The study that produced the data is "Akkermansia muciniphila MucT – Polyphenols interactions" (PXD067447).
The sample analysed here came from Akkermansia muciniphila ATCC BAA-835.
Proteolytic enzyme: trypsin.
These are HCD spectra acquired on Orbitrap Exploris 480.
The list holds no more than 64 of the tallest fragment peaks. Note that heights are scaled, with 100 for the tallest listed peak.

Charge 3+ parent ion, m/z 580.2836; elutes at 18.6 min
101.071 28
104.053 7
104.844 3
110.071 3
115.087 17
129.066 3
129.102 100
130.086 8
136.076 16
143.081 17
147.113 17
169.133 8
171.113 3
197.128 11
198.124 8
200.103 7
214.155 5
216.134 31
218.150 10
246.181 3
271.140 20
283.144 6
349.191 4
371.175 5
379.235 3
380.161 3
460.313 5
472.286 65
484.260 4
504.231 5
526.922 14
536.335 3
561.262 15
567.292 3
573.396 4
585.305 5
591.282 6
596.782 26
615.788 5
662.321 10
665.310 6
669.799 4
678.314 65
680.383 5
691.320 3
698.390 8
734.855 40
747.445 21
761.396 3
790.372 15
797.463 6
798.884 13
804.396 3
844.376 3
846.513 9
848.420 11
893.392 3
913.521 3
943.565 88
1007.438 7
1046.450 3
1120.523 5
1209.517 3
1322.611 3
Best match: AAQIYAGRQDMANMAK
Conf.: very strong, 99%
Runners-up: none
Modified residues: none
Molecular formula: C72H119N23O23S2
Calculated monoisotopic mass: 1737.8291 Da
Share of listed intensity explained: 51%
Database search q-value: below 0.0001
Neutral mass: 1737.829 Da
Order taken from the database: G7-D10, M11-N13
Peak annotations:
  129.102 y1-18
  678.314 y12^2+
  734.855 y13^2+
  101.071 imm. Q
  596.782 y11^2+
  271.140 b3
  143.081 b2
  115.087 a2
  147.113 y1
  136.076 imm. Y
  790.372 y14-17^2+
  561.262 y10^2+
  798.884 y14^2+
  218.150 y2
  130.086 y1-17
  104.053 imm. M
  665.310 y6
  349.191 y3
  669.799 y12-17^2+